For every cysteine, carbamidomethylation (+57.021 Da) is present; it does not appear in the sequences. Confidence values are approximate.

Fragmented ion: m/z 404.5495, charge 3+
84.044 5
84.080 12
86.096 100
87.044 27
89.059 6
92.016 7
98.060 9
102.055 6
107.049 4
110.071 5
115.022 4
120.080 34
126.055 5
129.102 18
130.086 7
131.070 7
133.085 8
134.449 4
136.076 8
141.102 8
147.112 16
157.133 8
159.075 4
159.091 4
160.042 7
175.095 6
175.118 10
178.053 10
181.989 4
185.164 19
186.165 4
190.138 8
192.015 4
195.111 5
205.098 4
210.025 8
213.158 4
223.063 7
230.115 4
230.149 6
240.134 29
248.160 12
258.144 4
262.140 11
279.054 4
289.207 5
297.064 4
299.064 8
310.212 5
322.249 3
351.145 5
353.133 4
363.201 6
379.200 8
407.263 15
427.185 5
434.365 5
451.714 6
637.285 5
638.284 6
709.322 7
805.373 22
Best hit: VLPPPAEEMTK [0.99]
Modifications: none
Calculated mass: 1210.6268 Da
Matched intensity: 45%
Fragment ions:
147.112 y1 +K
248.160 y2 +T
379.200 y3 +M
637.285 y5 +EE
805.373 y7 +PA
451.714 y8^2 +P
213.158 b2 +VL
310.212 b3 +P
407.263 b4 +P
129.102 y1-H2O
130.086 y1-NH3
230.149 y2-H2O
185.164 a2
363.201 PPPA internal
84.044 Imm-E-H2O
84.080 Imm-K-NH3
86.096 Imm-L/I
102.055 Imm-E

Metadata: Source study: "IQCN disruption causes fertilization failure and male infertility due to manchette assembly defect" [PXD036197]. Source organism: Mus musculus. Conditions of this sample: strain: C57BL/6J; material: testis; time: 8 weeks of age; extract: calmodulin immunoprecipitation eluate. The protease here was trypsin. Source instrument: Q Exactive HF. Multiply charged fragments may be listed at their singly charged m/z, since the data were charge-deconvoluted.